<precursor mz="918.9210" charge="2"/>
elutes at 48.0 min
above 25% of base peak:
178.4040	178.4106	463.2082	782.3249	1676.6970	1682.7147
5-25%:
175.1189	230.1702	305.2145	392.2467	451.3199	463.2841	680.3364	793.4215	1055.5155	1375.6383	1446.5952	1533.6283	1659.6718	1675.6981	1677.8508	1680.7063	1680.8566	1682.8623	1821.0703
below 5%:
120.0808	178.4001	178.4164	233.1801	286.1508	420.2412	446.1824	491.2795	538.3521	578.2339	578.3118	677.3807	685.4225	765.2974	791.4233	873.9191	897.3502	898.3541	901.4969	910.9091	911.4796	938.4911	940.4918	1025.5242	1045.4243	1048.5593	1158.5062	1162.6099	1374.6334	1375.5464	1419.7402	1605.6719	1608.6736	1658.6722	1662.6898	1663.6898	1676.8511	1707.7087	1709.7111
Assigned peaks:
y1: 175.1189
y3: 463.2082
y4: 578.2339
y6: 782.3249
y7: 897.3502
b1: 392.2467
b2: 463.2841
b4: 680.3364
b5: 793.4215
b6: 940.4918
b7: 1055.5155
b10: 1374.6334
y2-NH3: 286.1508
y3-NH3: 446.1824
y6-NH3: 765.2974
imm(F): 120.0808
whole tag: 305.2145
Best hit: [TMTpro]-SAGC[Carbamidomethyl]LFDGFDC[Carbamidomethyl]QR
Confidence: very strong
Other contenders: none in contention
Modified residues: a TMTpro tag on the N-terminus, carbamidomethylation on C4 and carbamidomethylation on C11
Molecular formula: C71[13C]7H118N20[15N]2O25S2
Calculated mass: 1835.8255 Da
Error: +1.0 ppm
Explained intensity: 30%
Organism: Homo sapiens
Specificity: one end was not made by the enzyme
Order taken from the database: G3-C4, G8-F9, C11-Q12

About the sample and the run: Sample source (organism): Homo sapiens. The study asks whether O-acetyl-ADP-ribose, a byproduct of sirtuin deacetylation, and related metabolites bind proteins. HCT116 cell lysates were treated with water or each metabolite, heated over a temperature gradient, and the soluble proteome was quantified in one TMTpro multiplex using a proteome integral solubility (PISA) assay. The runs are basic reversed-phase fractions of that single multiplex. Sample details: strain: HCT116; material: cell lysate; extract: soluble fraction after 48-58 °C heat gradient; multiplexed treatments: water control, O-acetyl-ADP-ribose, ADP-ribose, nicotinamide, NAD, AMP (1 mM each). Cleaved with trypsin. Fragment spectra were generated by HCD and measured on Orbitrap Fusion Lumos.